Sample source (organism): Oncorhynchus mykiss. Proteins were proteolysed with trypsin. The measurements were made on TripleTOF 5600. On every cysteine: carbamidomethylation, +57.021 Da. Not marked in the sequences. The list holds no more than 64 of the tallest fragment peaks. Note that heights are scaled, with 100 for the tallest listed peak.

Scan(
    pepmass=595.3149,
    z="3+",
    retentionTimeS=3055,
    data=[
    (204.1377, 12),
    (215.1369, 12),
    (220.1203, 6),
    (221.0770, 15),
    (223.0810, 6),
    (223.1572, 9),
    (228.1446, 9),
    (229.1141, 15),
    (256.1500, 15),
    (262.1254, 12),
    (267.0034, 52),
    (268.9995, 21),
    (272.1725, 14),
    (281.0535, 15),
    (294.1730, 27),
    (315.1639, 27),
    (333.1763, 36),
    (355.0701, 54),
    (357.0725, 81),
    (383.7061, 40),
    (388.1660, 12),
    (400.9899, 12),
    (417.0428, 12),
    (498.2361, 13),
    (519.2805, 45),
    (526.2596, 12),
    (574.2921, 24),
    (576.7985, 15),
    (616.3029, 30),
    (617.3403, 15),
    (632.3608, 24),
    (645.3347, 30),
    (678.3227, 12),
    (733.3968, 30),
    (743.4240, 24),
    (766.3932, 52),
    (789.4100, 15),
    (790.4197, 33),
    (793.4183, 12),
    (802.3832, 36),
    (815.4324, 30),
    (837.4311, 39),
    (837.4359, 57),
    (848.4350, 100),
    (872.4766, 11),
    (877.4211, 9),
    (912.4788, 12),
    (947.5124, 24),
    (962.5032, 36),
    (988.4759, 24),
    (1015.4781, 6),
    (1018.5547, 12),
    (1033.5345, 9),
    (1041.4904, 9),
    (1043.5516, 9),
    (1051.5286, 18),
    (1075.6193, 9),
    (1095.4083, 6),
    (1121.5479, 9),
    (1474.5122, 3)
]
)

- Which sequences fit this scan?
  HRIPFDAVDTISVEGK
Est. probability: 99%

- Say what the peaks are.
  204.1377 (y2) | 215.1369 (TI internal) | 294.1730 (b2) | 315.1639 (y3-H2O) | 333.1763 (y3) | 383.7061 (b6^2) | 519.2805 (y5) | 526.2596 (b9^2) | 576.7985 (b10^2) | 632.3608 (y6) | 733.3968 (y7) | 766.3932 (b6) | 815.4324 (y15-NH3^2) | 837.4359 (b7) | 848.4350 (y8) | 947.5124 (y9) | 1018.5547 (y10) | 1033.5345 (b9-H2O) | 1051.5286 (b9)

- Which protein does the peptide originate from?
  Galectin (LOC110504055, A0A8C7U4V3), residues 202 to 217 (shared; other genes: 1).

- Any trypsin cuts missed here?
  1, on the C-terminal side of R2.